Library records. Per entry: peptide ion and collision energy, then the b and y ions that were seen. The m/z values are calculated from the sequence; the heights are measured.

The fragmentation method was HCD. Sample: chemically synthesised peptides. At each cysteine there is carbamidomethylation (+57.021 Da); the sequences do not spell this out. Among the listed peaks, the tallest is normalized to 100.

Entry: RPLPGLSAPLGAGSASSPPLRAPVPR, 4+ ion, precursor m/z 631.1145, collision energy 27
  175.12 ... 3 y_1
  186.12 ... 2 y_3²⁺
  254.16 ... 3 b_2
  361.22 ... 4 b_7²⁺
  367.25 ... 3 b_3
  396.74 ... 6 b_8²⁺
  445.27 ... 15 b_9²⁺
  501.81 ... 15 b_10²⁺
  501.81 ... 15 y_9²⁺
  521.32 ... 6 b_5
  530.32 ... 16 b_11²⁺
  544.98 ... 2 y_17³⁺
  545.33 ... 9 y_10²⁺
  565.84 ... 10 b_12²⁺
  577.33 ... 71 y_18³⁺
  588.85 ... 35 y_11²⁺
  594.35 ... 6 b_13²⁺
  601.01 ... 5 y_19³⁺
  624.36 ... 30 y_12²⁺
  634.40 ... 6 b_6
  637.86 ... 3 b_14²⁺
  667.88 ... 29 y_13²⁺
  673.38 ... 3 b_15²⁺
  686.72 ... 3 y_22³⁺
  696.39 ... 81 y_14²⁺
  716.90 ... 2 b_16²⁺
  721.44 ... 11 b_7
  731.91 ... 29 y_15²⁺
  760.41 ... 100 b_17²⁺
  760.42 ... 100 y_16²⁺
  792.47 ... 74 b_8
  816.96 ... 19 y_17²⁺
  865.49 ... 44 y_18²⁺
  901.01 ... 3 y_19²⁺
  1002.61 ... 7 b_10
  1002.62 ... 7 y_9
  1059.63 ... 7 b_11

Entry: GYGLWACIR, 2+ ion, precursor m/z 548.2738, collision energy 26
  175.12 ... 3 y_1
  221.09 ... 12 b_2
  278.11 ... 43 b_3
  288.20 ... 3 y_2
  353.18 ... 9 y_5²⁺
  391.20 ... 9 b_4
  409.72 ... 3 y_6²⁺
  438.23 ... 1 y_7²⁺
  448.23 ... 11 y_3
  519.27 ... 45 y_4
  519.76 ... 2 y_8²⁺
  577.28 ... 6 b_5
  648.31 ... 1 b_6
  705.35 ... 100 y_5
  808.34 ... 1 b_7
  818.43 ... 9 y_6
  875.46 ... 43 y_7
  921.43 ... 1 b_8

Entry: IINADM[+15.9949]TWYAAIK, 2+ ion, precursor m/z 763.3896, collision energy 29
  147.11 ... 38 y_1
  227.18 ... 99 b_2
  260.20 ... 31 y_2
  331.23 ... 35 y_3
  341.22 ... 62 b_3
  402.27 ... 46 y_4
  412.26 ... 12 b_4
  500.25 ... 2 y_8²⁺
  527.28 ... 7 b_5
  557.77 ... 5 y_9²⁺
  565.33 ... 46 y_5
  593.28 ... 8 y_10²⁺
  650.31 ... 17 y_11²⁺
  674.32 ... 3 b_6
  706.85 ... 10 y_12²⁺
  751.41 ... 34 y_6
  775.37 ... 2 b_7
  852.46 ... 36 y_7
  961.44 ... 2 b_8
  999.50 ... 28 y_8
  1114.52 ... 62 y_9
  1124.51 ... 3 b_9
  1185.56 ... 42 y_10
  1195.55 ... 9 b_10
  1266.58 ... 2 b_11
  1299.60 ... 100 y_11
  1412.69 ... 5 y_12

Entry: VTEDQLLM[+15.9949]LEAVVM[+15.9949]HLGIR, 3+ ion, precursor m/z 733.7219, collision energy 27
  173.12 ... 4 y_3²⁺
  175.12 ... 12 y_1
  201.12 ... 62 b_2
  345.22 ... 18 y_3
  421.24 ... 5 y_7²⁺
  445.19 ... 11 b_4
  506.29 ... 9 y_9²⁺
  570.81 ... 15 y_10²⁺
  573.25 ... 8 b_5
  595.37 ... 8 y_5
  627.36 ... 16 y_11²⁺
  686.34 ... 9 b_6
  700.87 ... 45 y_12²⁺
  742.40 ... 13 y_6
  757.42 ... 70 y_13²⁺
  813.96 ... 38 y_14²⁺
  841.47 ... 13 y_7
  877.99 ... 19 y_15²⁺
  935.50 ... 73 y_16²⁺
  940.54 ... 6 y_8
  1000.02 ... 100 y_17²⁺
  1011.58 ... 12 y_9
  1050.55 ... 33 y_18²⁺
  1140.62 ... 13 y_10
  1253.70 ... 7 y_11